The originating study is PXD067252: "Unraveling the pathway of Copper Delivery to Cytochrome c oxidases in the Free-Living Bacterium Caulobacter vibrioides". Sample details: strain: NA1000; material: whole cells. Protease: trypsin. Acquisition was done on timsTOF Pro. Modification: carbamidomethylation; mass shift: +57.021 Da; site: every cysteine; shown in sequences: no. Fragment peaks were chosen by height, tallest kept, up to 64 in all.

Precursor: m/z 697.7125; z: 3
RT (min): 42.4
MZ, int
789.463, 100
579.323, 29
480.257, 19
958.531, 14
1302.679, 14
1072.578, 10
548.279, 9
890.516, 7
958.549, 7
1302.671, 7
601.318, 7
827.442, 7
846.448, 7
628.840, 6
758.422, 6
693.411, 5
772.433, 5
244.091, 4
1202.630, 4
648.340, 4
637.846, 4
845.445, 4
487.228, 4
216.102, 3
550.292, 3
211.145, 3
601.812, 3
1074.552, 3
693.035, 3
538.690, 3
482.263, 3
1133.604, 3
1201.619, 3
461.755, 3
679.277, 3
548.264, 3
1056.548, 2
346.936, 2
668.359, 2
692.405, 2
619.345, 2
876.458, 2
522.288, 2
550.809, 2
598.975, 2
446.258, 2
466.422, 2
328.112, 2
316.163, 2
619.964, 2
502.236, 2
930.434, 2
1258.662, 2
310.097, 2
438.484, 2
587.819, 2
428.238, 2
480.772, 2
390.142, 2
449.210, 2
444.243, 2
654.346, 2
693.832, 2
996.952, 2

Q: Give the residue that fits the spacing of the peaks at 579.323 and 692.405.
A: It works out to 113.082, which fits leucine or isoleucine (L/I) (residue mass 113.084).

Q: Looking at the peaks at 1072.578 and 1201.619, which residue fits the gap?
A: The gap amounts to 129.041; the matching residue is glutamate (E) at residue mass 129.043.

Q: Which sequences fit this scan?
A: DLYRPLSLNETPIVFTGR
Assignment confidence: 99%

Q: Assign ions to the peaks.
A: 211.145 int(PL); 244.091 int(NE); 316.163 y3-NH3; 480.257 y4; 548.279 b4; 579.323 y5; 601.318 b10++; 654.346 int(PLSLNE); 692.405 y6; 758.422 b6; 772.433 y14++; 789.463 y7; 827.442 b7-H2O; 845.445 b7; 890.516 y8; 958.531 b8; 1072.578 b9; 1133.604 y10; 1201.619 b10; 1302.671 b11

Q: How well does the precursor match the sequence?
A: The expected m/z is 697.7126, making the error -0.2 ppm.

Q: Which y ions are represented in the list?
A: y4, y5, y6, y7, y8, y10 and y14.

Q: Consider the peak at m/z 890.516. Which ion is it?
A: Peak at m/z 890.516, assigned y8: the last 8 residues (TPIVFTGR), charge 1+.

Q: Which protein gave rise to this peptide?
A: UDP-glucose 6-dehydrogenase (CCNA_02465, A0A0H3C9U8), residues 183 to 200; the same sequence is also encoded elsewhere (other genes: 1).